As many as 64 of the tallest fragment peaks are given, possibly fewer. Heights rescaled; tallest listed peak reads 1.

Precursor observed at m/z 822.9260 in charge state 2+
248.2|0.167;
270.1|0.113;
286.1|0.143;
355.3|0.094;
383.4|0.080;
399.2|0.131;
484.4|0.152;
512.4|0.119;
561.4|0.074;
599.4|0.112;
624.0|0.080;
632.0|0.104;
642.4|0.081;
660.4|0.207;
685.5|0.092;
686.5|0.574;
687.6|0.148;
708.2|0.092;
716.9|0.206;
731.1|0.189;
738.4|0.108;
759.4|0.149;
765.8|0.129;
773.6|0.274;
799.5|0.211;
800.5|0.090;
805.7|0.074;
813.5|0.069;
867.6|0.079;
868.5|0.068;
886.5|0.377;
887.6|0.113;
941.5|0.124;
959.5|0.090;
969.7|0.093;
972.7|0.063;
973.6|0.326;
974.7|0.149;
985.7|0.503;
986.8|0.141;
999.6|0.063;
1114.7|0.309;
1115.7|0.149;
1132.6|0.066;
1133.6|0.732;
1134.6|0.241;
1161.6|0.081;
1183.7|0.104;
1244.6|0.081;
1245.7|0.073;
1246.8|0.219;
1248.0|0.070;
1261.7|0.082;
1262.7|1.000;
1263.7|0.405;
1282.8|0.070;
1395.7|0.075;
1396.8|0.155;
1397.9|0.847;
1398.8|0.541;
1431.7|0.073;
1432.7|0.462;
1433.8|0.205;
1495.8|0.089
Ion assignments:
- 484.4: y4
- 599.4: y5
- 686.5: y6
- 799.5: y7
- 886.5: y8
- 973.6: y9
- 1133.6: y10
- 1262.7: y11
- 632.0: y11++
- 1432.7: y13
- 716.9: y13++
- 773.6: y14++
- 270.1: b3
- 383.4: b4
- 512.4: b5
- 759.4: b7
- 959.5: b9
- 1161.6: b11
- 1395.7: b13
- 1244.6: y11-H2O
- 941.5: b9-H2O
- 355.3: a4
- 687.6: y6 isotope
- 800.5: y7 isotope
- 887.6: y8 isotope
- 974.7: y9 isotope
- 1134.6: y10 isotope
- 1263.7: y11 isotope
- 1433.8: y13 isotope
Best hit: VIGIEC[Carbamidomethyl]SSISDYAVK[Label:2H(4)] - secure, 99%
Chemical formula: C71H113[2H]4N17O25S
Calculated mass: 1643.8378 Da
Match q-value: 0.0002
Organism: Homo sapiens
Neutral mass: 1643.837 Da
Residues the ladder does not order: Y12-A13, V14-K15

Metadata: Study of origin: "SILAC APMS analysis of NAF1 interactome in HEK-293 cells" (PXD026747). Source organism: Homo sapiens. Affinity purification of GFP-tagged H/ACA RNP proteins (NAF1, NHP2, GAR1) from inducible HEK293 cells with SILAC labelling against control cells without the tagged protein. The aim is to map the interactome and the assembly intermediates of box H/ACA RNPs. Experimental condition: strain: Flp-In T-REx 293; material: cells; time: 3 h induction. Digestion was done with trypsin. Acquisition instrument: LTQ Orbitrap Elite. Fragment tolerance: 0.5 m/z.